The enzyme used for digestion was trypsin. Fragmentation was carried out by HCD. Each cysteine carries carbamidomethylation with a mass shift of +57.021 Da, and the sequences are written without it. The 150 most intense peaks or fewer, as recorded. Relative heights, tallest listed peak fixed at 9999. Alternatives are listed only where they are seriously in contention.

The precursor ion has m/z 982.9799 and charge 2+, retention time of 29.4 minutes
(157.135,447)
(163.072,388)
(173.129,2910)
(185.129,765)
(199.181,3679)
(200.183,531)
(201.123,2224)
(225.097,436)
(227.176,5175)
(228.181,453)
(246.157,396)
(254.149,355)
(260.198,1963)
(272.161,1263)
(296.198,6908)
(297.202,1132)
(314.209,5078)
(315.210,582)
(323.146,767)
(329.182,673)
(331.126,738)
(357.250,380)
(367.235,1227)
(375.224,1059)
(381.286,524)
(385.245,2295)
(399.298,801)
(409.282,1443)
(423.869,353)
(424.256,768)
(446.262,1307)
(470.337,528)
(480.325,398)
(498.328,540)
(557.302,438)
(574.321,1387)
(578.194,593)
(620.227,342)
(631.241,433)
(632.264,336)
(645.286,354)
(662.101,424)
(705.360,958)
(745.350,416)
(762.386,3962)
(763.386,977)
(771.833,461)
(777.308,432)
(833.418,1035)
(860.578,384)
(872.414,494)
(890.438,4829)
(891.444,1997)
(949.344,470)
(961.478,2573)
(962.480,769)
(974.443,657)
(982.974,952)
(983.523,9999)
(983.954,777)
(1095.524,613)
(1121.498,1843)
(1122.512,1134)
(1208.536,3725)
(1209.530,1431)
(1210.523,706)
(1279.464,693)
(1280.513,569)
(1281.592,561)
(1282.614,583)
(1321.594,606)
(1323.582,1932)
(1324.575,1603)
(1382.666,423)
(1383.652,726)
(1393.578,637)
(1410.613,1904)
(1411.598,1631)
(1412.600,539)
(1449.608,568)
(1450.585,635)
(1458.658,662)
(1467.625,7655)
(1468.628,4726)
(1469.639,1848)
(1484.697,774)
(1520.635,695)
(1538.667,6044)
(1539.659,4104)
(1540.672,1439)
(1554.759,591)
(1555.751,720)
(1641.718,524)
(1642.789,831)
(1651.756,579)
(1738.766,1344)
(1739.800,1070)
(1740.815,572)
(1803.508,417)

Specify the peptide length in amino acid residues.
The peptide is 20 residues long.

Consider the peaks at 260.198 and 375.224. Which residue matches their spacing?
They sit 115.026 apart, and that matches aspartate (D) (residue mass 115.027).

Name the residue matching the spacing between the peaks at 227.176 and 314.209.
The interval measures 87.033 and matches serine (S), residue mass 87.032.

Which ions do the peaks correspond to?
260.198 (y2), 375.224 (y3), 446.262 (y4), 574.321 (y5), 705.360 (y6), 762.386 (y7), 833.418 (y8), 890.438 (y9), 961.478 (y10), 1121.498 (y11), 1208.536 (y12), 1323.582 (y13), 1410.613 (y14), 1467.625 (y15), 1538.667 (y16), 1651.756 (y17), 1738.766 (y18), 227.176 (b2), 314.209 (b3), 498.328 (b5), 557.302 (y5-NH3), 745.350 (y7-NH3), 872.414 (y9-H2O), 1393.578 (y14-NH3), 1449.608 (y15-H2O), 1450.585 (y15-NH3), 1520.635 (y16-H2O), 296.198 (b3-H2O), 409.282 (b4-H2O), 480.325 (b5-H2O), 199.181 (a2), 470.337 (a5), 974.443 (prec-NH3++), 982.974 (prec++), 157.135 (internal IA-CO), 173.129 (internal LS-CO), 185.129 (internal IA), 201.123 (internal LS), 254.149 (internal SIA-H2O), 272.161 (internal SIA), 329.182 (internal SIAG), 331.126 (internal AGSD), 385.245 (internal LSIA), 200.183 (a2 isotope), 228.181 (b2 isotope), 297.202 (b3-H2O isotope), 315.210 (b3 isotope), 763.386 (y7 isotope), 891.444 (y9 isotope), 962.480 (y10 isotope), 1209.530 (y12 isotope), 1324.575 (y13 isotope), 1468.628 (y15 isotope), 1469.639 (y15 2nd isotope), 1539.659 (y16 isotope), 1540.672 (y16 2nd isotope)

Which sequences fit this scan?
ILSIAGSDSCAGAGMQADLK (secure)